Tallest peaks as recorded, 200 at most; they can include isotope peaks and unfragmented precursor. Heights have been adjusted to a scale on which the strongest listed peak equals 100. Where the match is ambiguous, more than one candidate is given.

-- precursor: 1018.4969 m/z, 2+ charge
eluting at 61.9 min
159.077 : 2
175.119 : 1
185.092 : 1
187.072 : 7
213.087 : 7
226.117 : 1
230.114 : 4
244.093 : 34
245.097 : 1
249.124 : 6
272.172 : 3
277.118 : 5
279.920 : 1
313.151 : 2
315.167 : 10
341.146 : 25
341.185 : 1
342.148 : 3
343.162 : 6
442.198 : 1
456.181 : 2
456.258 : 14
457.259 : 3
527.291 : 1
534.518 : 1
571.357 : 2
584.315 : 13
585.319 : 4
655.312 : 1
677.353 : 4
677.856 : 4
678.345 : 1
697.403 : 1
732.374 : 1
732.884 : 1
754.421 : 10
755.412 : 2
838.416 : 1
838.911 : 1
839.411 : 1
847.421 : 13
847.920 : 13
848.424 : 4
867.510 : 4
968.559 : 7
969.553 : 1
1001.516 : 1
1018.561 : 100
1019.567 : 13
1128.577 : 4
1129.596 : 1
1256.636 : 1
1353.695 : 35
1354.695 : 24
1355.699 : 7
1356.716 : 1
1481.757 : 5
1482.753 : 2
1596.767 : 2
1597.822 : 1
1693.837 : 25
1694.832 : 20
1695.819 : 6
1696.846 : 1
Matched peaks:
159.077 → a2
175.119 → y1
185.092 → internal-PS
187.072 → b2
213.087 → internal-PD
226.117 → internal-QP
244.093 → b3
245.097 → b3 iso1
272.172 → y2
313.151 → internal-GAPS
315.167 → a4
341.146 → internal-PDQ
342.148 → internal-PDQ iso1
343.162 → b4
456.258 → y4
457.259 → y4 iso1
527.291 → y5
584.315 → y6
585.319 → y6 iso1
677.353 → y13²⁺
677.856 → y13²⁺ iso1
697.403 → y7
732.374 → y14-H2O²⁺
754.421 → y8
838.416 → y16-H2O²⁺
838.911 → y16-NH3²⁺
839.411 → y16-NH3²⁺ iso1
847.421 → y16²⁺
847.920 → y16²⁺ iso1
848.424 → y16²⁺ iso2
867.510 → y9
968.559 → y10
1128.577 → y11
1256.636 → y12
1353.695 → y13
1354.695 → y13 iso1
1355.699 → y13 iso2
1481.757 → y14
1482.753 → y14 iso1
1693.837 → y16
1694.832 → y16 iso1
Top candidate: DAGVPDQPQC(+57.02)TLGLGAPSPR
Match probability: 0.99
Alternative assignments: -
Mods: carbamidomethylation on C10
Chemical formula: C85H138N26O30S
Monoisotopic mass: 2034.9793 Da
Mass error: -0.0 ppm
Share of listed intensity explained: 67%
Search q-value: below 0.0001
Protein match: OmpA/MotB domain protein (Pden_0626, A1AZP4)
Protein positions: 279-298
Measured neutral mass: 2034.979 Da
Order taken from the database: D1-A2, P5-D6, P17-S18

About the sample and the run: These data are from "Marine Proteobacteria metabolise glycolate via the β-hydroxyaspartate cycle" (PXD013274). Species of origin: Paracoccus denitrificans PD1222. The sample: strain: PD1222; material: cells; time: mid-exponential phase; extract: SDS lysate, tryptic peptides (SP3). Digestion protease: trypsin. Spectra from Q Exactive.